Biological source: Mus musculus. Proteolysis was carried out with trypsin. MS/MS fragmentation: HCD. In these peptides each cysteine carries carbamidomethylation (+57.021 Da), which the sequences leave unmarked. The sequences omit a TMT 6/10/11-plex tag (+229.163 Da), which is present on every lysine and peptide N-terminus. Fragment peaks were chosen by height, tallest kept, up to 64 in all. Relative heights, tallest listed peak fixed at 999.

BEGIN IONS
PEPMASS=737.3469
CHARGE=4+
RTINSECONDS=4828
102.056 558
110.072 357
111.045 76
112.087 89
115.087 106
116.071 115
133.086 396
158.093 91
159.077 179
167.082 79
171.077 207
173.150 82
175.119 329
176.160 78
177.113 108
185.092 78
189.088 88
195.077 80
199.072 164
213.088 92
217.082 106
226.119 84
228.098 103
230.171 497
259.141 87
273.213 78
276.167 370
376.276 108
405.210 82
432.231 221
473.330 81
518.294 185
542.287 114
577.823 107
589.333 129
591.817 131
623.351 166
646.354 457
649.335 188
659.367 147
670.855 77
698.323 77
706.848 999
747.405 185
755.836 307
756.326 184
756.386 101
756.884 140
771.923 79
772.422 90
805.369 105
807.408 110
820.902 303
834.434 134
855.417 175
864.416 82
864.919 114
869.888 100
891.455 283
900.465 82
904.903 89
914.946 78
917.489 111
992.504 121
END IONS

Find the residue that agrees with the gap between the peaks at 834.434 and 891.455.
It works out to 57.021, which fits glycine (G) (residue mass 57.021).

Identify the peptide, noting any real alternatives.
SDISERPS[Phospho]VDDVESETGSTGALETR
Confidence: probable, 95%
Close rivals: SDIS[Phospho]ERPSVDDVESETGSTGALETR, outside chance, 5%

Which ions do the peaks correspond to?
y1 +R	175.119
y2 +T	276.167
y3 +E	405.210
y4 +L	518.294
y5 +A	589.333
y6 +G	646.354
y7 +T	747.405
y8 +S	834.434
y9 +G	891.455
y10 +T	992.504
b2 +SD	432.231
b6	917.489
b10²⁺	698.323
b11²⁺ +D	755.836
b12²⁺ +V	805.369
b13²⁺ +E	869.888
y1-NH3	158.093
y2-NH3	259.141
b6-NH3	900.465
b8-H3PO4²⁺	542.287
b9-H3PO4²⁺	591.817
b10-H3PO4²⁺	649.335
b11-H3PO4²⁺	706.848
b12-H3PO4²⁺	756.386
b13-H3PO4²⁺	820.902
b14-H3PO4²⁺	864.416
b14-NH3²⁺	904.903
internal TG	159.077
internal ST-H2O	171.077
internal ST	189.088
internal SE-H2O	199.072
internal SE	217.082
imm(E)	102.056
imm(R-NH3)	112.087
tag ion	230.171
b12-H3PO4²⁺ M+1	756.884
b14-H3PO4²⁺ M+1	864.919

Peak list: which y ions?
y1, y2, y3, y4, y5, y6, y7, y8, y9 and y10.